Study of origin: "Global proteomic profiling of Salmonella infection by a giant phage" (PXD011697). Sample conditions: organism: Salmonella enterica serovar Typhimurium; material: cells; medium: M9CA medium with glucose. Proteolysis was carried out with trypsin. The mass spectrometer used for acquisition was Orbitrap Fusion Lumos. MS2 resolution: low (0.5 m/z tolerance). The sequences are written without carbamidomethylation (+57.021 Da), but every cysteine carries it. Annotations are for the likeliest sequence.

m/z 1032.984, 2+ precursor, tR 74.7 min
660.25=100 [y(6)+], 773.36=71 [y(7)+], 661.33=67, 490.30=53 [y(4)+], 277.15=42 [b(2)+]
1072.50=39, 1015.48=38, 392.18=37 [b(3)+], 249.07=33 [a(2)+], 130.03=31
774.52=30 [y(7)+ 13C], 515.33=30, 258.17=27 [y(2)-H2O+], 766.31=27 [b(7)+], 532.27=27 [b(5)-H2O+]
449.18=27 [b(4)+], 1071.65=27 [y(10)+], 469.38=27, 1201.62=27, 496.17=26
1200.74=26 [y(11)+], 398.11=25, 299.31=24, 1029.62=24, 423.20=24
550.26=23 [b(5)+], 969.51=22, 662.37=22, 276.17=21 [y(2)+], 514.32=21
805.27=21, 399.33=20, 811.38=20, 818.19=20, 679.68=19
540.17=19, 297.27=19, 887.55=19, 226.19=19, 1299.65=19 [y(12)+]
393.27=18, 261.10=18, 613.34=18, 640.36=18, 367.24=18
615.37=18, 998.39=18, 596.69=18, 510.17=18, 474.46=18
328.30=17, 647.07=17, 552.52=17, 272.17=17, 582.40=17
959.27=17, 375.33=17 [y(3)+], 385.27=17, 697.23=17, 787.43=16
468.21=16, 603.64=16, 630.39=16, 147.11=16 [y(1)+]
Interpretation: M(ox)EDGTESVEGQIIGLDVEK [0.99]
Chemical formula: C85H141N21O36S
Explained intensity: 38%
Bond coverage: 13 of 18
Precursor neutral mass: 2063.953 Da
Order not shown by the fragments: M1-E2, E6-S7, G10-I12, G14-L15